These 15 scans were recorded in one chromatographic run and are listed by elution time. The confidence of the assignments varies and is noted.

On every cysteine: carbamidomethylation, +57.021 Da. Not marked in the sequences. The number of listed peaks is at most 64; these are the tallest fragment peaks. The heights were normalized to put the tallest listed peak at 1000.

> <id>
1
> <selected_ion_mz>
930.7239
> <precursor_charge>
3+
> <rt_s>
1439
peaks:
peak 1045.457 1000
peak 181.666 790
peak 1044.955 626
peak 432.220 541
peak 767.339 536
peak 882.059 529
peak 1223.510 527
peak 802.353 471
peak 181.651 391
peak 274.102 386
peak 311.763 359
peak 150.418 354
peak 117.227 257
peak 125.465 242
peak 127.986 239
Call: GTDAGGDQGGDQQASGGQQARGDEDGEAR (confidence 0.60)
Peak assignments:
b3+: 274.102
y4+: 432.220
y16++: 802.353
y21++: 1044.955
y21++ iso1: 1045.457
y25++: 1223.510

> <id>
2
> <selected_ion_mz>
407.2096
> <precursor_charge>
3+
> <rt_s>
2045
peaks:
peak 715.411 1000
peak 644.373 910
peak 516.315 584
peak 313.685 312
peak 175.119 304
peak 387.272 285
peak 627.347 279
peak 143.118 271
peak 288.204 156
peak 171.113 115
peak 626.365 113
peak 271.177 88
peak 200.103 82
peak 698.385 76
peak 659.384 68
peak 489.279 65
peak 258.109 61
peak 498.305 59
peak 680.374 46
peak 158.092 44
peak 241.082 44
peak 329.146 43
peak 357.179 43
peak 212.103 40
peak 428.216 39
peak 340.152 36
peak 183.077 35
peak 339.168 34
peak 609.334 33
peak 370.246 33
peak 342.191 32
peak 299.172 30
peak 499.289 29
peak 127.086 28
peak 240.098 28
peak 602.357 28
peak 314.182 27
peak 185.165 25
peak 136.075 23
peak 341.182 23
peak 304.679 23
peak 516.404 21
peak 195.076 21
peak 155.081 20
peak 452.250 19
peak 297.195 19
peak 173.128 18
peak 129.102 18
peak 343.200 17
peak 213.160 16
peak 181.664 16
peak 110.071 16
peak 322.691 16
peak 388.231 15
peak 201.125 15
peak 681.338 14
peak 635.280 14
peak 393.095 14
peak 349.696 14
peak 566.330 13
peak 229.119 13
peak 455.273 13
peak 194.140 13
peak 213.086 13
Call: unknown
Several fragments fit a peptide of similar m/z: VAQEVIR (2+), giving b2+ 171.113, y1+ 175.119, y2+ 288.204, b3+ 299.172, y3+ 387.272, b4+ 428.216, y4+ 516.315, y5+ 644.373, y6+ 715.411

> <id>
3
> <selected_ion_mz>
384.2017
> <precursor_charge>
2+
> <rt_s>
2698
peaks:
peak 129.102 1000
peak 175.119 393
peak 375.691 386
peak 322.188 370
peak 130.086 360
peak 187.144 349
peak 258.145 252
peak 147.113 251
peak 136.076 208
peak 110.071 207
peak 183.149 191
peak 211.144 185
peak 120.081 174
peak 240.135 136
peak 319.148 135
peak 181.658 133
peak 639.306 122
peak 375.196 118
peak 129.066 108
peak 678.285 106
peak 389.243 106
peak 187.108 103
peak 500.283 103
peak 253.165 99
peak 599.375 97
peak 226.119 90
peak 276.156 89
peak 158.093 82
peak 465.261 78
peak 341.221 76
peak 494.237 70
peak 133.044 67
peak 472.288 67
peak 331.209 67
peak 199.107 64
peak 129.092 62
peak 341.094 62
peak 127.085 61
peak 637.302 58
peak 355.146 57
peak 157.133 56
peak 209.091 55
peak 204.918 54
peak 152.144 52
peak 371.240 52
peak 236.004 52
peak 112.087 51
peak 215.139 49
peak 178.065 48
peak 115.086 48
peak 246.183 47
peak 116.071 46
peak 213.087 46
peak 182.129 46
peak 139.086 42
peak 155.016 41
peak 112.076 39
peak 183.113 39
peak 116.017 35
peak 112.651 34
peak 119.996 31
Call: not identified

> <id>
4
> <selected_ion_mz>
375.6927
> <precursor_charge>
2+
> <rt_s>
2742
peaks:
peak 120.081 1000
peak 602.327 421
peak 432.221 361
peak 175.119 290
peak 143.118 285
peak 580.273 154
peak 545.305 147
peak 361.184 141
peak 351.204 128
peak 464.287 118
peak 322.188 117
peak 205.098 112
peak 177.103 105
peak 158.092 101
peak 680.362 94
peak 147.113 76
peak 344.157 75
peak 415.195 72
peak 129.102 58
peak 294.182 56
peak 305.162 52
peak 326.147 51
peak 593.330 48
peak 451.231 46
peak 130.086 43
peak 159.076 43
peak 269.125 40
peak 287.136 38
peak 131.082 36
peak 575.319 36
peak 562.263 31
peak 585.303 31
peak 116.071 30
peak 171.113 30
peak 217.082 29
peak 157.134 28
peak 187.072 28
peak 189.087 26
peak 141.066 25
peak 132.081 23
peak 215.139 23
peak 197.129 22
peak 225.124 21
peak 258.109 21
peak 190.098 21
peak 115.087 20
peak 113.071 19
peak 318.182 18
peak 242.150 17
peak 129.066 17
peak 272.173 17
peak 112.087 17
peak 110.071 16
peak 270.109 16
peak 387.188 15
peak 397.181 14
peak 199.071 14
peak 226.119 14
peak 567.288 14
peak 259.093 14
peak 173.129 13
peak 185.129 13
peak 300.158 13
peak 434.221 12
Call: no peptide assigned
Several fragments fit a peptide of similar m/z: FGLAGER (2+), giving y1+ 175.119, b2+ 205.098, b3+ 318.182, y3+ 361.184, y4+ 432.221, y5+ 545.305, y6+ 602.327

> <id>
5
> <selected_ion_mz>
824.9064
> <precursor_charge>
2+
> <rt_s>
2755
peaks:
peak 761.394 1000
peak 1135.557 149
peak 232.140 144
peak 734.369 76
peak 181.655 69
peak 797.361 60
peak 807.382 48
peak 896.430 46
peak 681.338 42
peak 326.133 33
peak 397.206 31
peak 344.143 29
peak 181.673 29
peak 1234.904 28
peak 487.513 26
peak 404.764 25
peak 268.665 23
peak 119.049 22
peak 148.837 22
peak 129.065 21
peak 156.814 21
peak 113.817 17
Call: no confident match

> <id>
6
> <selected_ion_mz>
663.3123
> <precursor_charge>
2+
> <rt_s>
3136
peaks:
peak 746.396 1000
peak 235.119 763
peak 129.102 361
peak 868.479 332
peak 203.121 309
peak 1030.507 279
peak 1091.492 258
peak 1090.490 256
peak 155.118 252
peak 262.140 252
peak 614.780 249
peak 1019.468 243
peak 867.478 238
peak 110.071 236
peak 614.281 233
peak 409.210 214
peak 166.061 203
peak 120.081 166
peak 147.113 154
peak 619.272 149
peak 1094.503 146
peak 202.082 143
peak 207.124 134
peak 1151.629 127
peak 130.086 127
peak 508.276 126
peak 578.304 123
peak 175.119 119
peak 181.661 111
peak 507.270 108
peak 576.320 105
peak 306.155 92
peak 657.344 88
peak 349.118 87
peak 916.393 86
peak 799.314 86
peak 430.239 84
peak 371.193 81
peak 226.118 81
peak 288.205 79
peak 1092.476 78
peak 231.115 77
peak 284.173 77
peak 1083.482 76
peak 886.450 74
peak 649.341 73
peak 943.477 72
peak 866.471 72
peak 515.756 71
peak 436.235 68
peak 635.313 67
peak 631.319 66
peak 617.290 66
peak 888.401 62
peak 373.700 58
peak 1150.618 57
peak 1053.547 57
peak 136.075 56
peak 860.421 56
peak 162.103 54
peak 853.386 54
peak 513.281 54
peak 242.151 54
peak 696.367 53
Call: VMSGGM[Oxidation]PAAAFGGR selected as M+1 (confidence 0.90)
Chemical formula: C55H89N17O17S2
Theoretical neutral mass: 1323.6064 Da
Bond coverage: 7 of 13
Peak assignments:
immonium F: 120.081
y1+: 175.119
internal SGG: 202.082
a2+: 203.121
b2+: 231.115
internal SGGM[Oxidation]: 349.118
y8++: 373.700
y4+: 436.235
y5+: 507.270
y5+ iso1: 508.276
y6+: 578.304
y7+: 649.341
y8+: 746.396
y10-CH4SO+: 886.450
y11-CH4SO+: 943.477
y12-CH4SO+: 1030.507
y12+: 1094.503

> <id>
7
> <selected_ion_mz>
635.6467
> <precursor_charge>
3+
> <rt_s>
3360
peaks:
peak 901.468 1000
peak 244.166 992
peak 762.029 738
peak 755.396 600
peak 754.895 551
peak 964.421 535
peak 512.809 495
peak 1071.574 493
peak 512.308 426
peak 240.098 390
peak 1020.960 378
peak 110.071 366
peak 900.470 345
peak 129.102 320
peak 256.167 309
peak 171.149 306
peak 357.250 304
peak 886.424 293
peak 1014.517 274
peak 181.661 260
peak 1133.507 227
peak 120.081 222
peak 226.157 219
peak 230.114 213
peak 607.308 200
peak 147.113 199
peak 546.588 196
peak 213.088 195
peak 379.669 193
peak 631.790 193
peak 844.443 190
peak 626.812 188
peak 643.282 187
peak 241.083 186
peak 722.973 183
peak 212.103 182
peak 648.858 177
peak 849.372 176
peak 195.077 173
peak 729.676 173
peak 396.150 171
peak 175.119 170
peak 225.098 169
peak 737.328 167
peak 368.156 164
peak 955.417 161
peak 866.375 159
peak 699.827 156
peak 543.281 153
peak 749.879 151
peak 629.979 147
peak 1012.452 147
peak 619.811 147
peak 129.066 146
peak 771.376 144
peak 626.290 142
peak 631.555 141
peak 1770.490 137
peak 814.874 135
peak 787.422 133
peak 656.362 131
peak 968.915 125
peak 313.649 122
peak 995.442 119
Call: no confident match

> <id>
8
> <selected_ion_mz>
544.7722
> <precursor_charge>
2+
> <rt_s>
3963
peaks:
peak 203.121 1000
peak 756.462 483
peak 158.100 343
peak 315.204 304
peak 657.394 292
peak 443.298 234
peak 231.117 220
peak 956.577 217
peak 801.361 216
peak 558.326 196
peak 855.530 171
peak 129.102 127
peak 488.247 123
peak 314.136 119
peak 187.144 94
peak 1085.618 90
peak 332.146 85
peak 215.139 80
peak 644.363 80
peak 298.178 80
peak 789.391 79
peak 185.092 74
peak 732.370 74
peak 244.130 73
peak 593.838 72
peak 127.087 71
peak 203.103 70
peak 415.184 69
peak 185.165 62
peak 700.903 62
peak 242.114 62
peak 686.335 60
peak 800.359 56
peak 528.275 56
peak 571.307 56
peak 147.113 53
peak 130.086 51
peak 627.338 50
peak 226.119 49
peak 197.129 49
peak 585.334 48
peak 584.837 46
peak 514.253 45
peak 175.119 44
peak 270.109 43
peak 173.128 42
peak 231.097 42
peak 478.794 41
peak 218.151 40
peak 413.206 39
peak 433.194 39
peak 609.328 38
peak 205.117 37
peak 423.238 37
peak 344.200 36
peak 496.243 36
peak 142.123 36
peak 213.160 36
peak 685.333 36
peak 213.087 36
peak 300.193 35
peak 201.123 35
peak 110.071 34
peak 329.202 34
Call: EGLGPFPTDR (confidence 0.70)
Peak assignments:
y1+: 175.119
y4+: 488.247
y6+: 732.370
y7+: 789.391
Another precursor seems to contribute: MVLTTETVVVDKPAK (3+), giving y1+ 147.113, y2+ 218.151, b2+ 231.117, y3+ 315.204, b3+ 344.200, y4+ 443.298, y5+ 558.326, y6+ 657.394, y7+ 756.462, y8+ 855.530, y9+ 956.577, y10+ 1085.618

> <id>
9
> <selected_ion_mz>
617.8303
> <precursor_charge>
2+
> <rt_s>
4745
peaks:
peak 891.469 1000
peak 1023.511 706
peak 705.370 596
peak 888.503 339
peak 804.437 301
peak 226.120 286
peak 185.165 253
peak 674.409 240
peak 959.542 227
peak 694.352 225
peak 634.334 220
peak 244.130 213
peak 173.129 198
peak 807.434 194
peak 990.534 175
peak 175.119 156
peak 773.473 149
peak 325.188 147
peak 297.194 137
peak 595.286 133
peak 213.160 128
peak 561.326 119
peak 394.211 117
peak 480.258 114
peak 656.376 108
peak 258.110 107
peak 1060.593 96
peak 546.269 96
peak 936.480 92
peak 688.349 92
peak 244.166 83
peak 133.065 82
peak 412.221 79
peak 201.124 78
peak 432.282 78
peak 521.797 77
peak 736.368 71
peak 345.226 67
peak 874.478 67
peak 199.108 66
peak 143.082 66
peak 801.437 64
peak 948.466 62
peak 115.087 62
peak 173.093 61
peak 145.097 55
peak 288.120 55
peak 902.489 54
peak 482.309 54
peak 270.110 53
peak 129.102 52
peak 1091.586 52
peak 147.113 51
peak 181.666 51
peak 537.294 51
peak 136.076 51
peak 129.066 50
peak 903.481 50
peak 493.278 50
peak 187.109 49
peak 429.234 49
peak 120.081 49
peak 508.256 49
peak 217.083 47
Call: SSTADVIETLAK (confidence 0.90)
Chemical formula: C52H91N13O21
Theoretical neutral mass: 1233.6452 Da
Bond coverage: 8 of 11
Peak assignments:
y1-H2O+: 129.102
y1+: 147.113
y2-NH3+: 201.124
b3-H2O+: 258.110
y4+: 432.282
y10-H2O++: 521.797
y5+: 561.326
y6+: 674.409
y7+: 773.473
y8+: 888.503
y9+: 959.542
y10+: 1060.593
Another precursor seems to contribute: LVSEIVDAYAR (2+), giving y1+ 175.119, b2+ 213.160, b4+ 429.234, y4+ 480.258, y5+ 595.286, y6+ 694.352, y7+ 807.434, y8+ 936.480, y9+ 1023.511

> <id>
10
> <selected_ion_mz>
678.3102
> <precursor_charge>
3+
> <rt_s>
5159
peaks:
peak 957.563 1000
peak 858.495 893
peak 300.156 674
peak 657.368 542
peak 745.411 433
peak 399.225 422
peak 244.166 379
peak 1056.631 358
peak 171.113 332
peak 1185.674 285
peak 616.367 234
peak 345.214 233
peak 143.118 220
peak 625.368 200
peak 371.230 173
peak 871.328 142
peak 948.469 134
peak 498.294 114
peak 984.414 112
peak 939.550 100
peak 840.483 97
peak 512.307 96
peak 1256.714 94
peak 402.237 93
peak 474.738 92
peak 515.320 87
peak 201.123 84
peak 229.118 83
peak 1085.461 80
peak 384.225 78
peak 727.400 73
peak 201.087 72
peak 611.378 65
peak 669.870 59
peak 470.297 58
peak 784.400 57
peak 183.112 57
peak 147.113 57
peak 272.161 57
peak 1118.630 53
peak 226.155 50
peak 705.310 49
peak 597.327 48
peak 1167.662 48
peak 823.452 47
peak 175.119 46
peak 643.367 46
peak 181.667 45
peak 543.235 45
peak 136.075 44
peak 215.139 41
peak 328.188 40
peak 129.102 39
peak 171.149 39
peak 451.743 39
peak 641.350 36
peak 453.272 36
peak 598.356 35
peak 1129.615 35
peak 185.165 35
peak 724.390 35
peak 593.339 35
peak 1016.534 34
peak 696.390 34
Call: no reliable match
Several fragments fit a peptide of similar m/z: VAEVVLETLGTPK (2+), giving y1+ 147.113, b2+ 171.113, y2+ 244.166, b3+ 300.156, y3+ 345.214, b4+ 399.225, y4+ 402.237, b5+ 498.294, y5+ 515.320, b6+ 611.378, y6+ 616.367, y7+ 745.411, y8+ 858.495, y9+ 957.563, y10+ 1056.631, y11+ 1185.674, y12+ 1256.714

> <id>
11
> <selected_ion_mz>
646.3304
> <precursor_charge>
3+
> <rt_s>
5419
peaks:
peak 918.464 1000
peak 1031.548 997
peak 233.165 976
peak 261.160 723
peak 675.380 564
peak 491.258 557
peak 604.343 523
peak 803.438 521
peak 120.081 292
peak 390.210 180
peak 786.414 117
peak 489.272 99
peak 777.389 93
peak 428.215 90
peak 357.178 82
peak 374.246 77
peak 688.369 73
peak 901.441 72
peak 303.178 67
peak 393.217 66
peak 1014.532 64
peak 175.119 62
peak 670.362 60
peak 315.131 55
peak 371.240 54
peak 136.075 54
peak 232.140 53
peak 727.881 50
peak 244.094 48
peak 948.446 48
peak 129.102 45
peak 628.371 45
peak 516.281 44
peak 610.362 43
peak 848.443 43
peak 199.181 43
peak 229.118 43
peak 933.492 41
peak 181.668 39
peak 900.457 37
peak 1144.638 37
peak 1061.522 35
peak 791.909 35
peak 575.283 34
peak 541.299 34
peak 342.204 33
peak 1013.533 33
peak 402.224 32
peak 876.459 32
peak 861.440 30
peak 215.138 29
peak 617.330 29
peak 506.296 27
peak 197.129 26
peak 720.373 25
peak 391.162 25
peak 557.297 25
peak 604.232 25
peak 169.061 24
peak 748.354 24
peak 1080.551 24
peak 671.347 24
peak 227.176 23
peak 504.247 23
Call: EEVHPDLQIVGYADPVR (confidence 0.55)
Peak assignments:
immonium Y: 136.075
y1+: 175.119
y3+: 371.240
y5+: 557.297
y6+: 720.373
y7+: 777.389
y8+: 876.459
b8+: 948.446
b9+: 1061.522
Another precursor seems to contribute: FLLDQAITSAGR (2+), giving y2+ 232.140, b2+ 261.160, y3+ 303.178, b3+ 374.246, y4+ 390.210, b4+ 489.272, y5+ 491.258, y6+ 604.343, b5+ 617.330, y7+ 675.380, b6+ 688.369, y8+ 803.438, y9+ 918.464, y10+ 1031.548, y11+ 1144.638

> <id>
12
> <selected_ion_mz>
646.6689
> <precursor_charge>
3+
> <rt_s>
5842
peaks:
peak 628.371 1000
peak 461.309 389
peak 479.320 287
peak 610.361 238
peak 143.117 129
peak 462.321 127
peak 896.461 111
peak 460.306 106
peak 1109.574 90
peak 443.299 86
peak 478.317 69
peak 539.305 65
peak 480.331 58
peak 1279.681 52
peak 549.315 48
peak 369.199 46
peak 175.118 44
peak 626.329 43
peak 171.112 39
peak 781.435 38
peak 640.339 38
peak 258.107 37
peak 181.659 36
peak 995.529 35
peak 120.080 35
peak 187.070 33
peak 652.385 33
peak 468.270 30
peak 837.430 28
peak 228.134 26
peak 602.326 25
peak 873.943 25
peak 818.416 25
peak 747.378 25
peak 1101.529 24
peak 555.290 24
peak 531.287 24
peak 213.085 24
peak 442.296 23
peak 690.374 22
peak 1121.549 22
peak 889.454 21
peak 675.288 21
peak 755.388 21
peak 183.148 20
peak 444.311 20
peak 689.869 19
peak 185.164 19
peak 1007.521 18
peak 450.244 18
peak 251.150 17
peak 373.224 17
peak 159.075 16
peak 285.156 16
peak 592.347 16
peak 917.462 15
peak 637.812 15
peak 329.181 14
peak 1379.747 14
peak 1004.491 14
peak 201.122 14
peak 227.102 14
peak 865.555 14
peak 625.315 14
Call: AHAVAVPPMFSDLASAPTR (confidence 0.80)
Peak assignments:
immonium F: 120.080
y1+: 175.118
y3+: 373.224
b5+: 450.244
y5+: 531.287
b6+: 549.315
y6+: 602.326
y12-H2O++: 637.812
y9+: 917.462

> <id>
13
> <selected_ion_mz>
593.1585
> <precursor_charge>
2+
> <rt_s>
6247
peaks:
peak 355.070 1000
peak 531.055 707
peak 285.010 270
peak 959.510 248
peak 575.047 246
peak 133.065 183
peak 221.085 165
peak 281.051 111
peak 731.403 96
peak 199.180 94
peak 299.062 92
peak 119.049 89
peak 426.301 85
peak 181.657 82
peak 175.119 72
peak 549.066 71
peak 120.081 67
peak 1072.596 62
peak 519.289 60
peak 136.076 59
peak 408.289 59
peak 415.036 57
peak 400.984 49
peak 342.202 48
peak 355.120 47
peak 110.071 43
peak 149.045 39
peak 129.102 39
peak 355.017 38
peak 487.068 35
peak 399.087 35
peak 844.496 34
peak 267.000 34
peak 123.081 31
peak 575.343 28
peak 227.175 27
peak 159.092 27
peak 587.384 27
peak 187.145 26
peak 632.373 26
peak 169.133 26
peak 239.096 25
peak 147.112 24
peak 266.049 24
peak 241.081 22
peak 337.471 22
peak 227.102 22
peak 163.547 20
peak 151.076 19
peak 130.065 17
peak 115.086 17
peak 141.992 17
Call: unidentified

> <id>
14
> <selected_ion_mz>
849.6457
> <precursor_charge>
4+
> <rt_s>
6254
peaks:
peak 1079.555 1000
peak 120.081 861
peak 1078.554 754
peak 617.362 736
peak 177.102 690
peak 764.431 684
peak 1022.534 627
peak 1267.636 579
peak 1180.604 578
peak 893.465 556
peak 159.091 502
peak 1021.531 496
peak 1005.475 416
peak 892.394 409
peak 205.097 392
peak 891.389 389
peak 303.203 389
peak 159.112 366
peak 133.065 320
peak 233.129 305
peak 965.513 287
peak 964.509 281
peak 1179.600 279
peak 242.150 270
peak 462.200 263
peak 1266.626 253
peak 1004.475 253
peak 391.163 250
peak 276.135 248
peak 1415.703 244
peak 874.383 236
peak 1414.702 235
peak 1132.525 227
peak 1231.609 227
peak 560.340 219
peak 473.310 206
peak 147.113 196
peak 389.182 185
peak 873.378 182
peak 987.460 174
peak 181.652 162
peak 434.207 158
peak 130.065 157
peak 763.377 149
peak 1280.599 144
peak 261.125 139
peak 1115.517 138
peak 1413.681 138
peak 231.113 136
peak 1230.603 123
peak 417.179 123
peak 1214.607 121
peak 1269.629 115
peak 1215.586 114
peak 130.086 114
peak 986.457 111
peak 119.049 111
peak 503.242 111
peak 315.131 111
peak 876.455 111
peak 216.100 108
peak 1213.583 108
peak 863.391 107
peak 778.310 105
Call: unassigned
Several fragments fit a peptide of similar m/z: GFADAGSDGIIQFSTGGAEFGSGLGVK (3+), giving y1+ 147.113, b2+ 205.097, b3+ 276.135, y3+ 303.203, b4+ 391.163, b5+ 462.200, y5+ 473.310, y6+ 560.340, y7+ 617.362, y8+ 764.431, b10+ 891.389, y10+ 964.509, b11+ 1004.475, y11+ 1021.531, y12+ 1078.554, b12+ 1132.525, y13+ 1179.600, y14+ 1266.626

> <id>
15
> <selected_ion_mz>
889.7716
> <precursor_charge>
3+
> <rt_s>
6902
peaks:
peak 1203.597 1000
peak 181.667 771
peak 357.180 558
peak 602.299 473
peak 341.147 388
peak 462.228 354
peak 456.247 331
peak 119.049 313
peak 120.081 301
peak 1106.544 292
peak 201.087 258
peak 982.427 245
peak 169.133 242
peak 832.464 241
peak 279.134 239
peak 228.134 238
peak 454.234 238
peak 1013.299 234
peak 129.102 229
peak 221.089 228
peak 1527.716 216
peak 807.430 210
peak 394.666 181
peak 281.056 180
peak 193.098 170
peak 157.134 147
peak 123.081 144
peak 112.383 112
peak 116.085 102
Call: no confident match

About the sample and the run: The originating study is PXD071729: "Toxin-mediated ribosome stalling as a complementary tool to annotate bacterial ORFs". Material from Mycobacterium tuberculosis H37Rv was analysed. Proteins were proteolysed with trypsin. Instrument of acquisition: Orbitrap Eclipse.